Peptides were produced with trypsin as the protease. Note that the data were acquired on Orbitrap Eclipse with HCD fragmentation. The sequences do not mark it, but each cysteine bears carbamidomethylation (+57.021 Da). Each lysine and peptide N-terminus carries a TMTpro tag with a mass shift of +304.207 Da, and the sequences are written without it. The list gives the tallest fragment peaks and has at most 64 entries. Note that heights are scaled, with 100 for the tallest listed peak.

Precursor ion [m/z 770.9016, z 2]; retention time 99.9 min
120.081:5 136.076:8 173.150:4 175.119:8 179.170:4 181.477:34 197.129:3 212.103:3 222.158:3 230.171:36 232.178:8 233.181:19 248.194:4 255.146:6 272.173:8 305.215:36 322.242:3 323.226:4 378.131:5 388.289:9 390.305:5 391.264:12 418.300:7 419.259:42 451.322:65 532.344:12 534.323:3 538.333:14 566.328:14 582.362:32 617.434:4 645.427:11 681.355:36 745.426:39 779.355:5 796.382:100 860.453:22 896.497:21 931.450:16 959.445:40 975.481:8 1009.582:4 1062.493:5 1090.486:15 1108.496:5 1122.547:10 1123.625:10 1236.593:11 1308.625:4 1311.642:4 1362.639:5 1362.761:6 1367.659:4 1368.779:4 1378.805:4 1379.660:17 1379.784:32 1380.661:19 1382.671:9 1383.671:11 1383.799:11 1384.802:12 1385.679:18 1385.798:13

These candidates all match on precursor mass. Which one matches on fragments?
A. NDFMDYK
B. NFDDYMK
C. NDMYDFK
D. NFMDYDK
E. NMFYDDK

Option B. The b and y ions that match come to 6 for A, 12 for B, 4 for C, 6 for D and 4 for E.

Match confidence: very strong
Peak annotations:
- 796.382: b4+
- 451.322: y1+
- 419.259: b1+
- 959.445: b5+
- 745.426: y3+
- 305.215: intact tag
- 681.355: b3+
- 582.362: y2+
- 860.453: y4+
- 931.450: a5+
- 1090.486: b6+
- 538.333: a2+
- 566.328: b2+
- 391.264: a1+
- 1122.547: y6+
- 136.076: immonium Y
- 975.481: y5+
- 1062.493: a6+
- 120.081: immonium F
- 779.355: b4-NH3+
- 378.131: FDD internal